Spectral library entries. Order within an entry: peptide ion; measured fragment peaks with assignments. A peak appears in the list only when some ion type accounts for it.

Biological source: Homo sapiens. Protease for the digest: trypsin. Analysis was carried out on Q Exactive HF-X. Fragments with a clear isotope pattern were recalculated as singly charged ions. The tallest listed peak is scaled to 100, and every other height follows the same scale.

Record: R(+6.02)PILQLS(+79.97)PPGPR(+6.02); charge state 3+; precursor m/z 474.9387
211.145  3 int(PI), 216.637  3 y4++, 242.150  3 int(LQ)
260.181  9 b2, 261.165  4 y2-NH3, 278.192  4 y2
299.673  5 y6-H3PO4++, 307.708  2 b5++, 335.213  10 y3
345.272  2 a3, 355.252  2 b3-H2O, 373.265  33 b3
415.243  9 y4-NH3, 432.266  100 y4, 458.354  12 a4
486.349  46 b4, 529.319  42 y5, 586.409  11 a5
597.385  2 b5-NH3, 598.343  8 y6-H3PO4, 614.409  54 b5
696.317  2 y6, 699.501  3 a6, 711.425  43 y7-H3PO4
727.490  2 b6, 796.513  20 b7-H3PO4, 893.568  5 b8-H3PO4
952.565  3 y9-H3PO4
Reliability: 99%

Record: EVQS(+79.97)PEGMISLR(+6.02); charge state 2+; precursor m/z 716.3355
201.124  32 a2, 211.109  11 b2-H2O, 228.135  2 int(VQ)
229.119  6 b2, 284.126  3 int(PEG), 294.224  8 y2
296.065  3 int(QS(+79.97)), 339.170  5 b3-H2O, 357.176  3 b3
381.257  45 y3, 426.202  4 b4-H3PO4, 445.749  3 y8-H2O++
454.752  9 y8++, 494.341  33 y4, 625.383  10 y5
682.404  60 y6, 793.440  7 y7-H2O, 811.448  26 y7
890.486  4 y8-H2O, 908.500  100 y8, 977.523  61 y9-H3PO4
1075.502  9 y9, 1105.586  35 y10-H3PO4, 1185.548  14 y10-H2O
1186.536  3 y10-NH3
Reliability: 99%